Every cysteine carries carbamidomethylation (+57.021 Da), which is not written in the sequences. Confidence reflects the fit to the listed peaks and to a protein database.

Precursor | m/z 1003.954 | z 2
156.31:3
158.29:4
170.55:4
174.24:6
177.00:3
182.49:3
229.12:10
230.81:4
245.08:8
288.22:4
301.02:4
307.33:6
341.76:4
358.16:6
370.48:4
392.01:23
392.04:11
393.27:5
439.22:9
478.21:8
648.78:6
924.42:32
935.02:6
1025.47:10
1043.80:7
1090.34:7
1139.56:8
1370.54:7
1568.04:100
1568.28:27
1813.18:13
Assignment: [-17.0265]-QVLDEDGELTGFELCGNK
How sure: 60%
Also possible: none of these - 40%
Observed mass: 2005.893 Da
Ions assigned: b4 = 439.22 | y4 = 478.21 | y8 = 924.42 | y9 = 1025.47

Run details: Biological source: Schistosoma mansoni. Experimental condition: material: esophageal fragment of adult worm; time: adult, 45 days after mouse infection. Proteins were digested with trypsin. Spectra were acquired on Q Exactive HF.